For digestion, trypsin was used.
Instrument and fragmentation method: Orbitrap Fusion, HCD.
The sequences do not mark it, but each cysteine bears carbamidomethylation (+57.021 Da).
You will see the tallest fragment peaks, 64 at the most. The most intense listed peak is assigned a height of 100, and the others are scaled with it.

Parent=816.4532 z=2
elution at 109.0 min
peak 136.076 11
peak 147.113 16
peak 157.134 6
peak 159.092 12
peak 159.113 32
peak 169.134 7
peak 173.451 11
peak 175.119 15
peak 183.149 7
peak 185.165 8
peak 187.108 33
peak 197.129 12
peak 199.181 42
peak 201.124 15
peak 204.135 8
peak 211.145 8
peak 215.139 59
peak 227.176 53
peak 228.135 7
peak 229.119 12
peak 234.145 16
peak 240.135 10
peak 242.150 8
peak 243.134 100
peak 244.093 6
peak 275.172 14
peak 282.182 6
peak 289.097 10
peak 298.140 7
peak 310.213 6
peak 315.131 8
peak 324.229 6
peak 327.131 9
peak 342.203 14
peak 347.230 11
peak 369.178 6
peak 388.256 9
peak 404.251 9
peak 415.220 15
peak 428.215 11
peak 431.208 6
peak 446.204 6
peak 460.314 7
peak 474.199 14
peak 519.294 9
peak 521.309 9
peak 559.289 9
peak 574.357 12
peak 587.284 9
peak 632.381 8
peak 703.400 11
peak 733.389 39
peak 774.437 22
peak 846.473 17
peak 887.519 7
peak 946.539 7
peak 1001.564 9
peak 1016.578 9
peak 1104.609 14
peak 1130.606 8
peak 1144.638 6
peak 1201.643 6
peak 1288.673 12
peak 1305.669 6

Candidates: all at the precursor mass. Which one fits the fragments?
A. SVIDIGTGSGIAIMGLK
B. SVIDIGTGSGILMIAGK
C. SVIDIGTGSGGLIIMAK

Choose B, SVIDIGTGSGILMIAGK. b and y ions matched: 6 for A, 10 for B and 5 for C.

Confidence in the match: 99%
Fragment annotation: 147.113: y1 | 204.135: y2 | 275.172: y3 | 388.256: y4 | 519.294: y5 | 632.381: y6 | 946.539: y10 | 1104.609: y12 | 187.108: b2 | 415.220: b4 | 282.182: b3-H2O | 159.113: a2
Another precursor seems to contribute: IEVSAENLAENLLSK (2+), giving 234.145: y2 | 243.134: b2 | 342.203: b3 | 347.230: y3 | 460.314: y4 | 574.357: y5 | 703.400: y6 | 774.437: y7 | 887.519: y8 | 1001.564: y9 | 1130.606: y10 | 1201.643: y11 | 1288.673: y12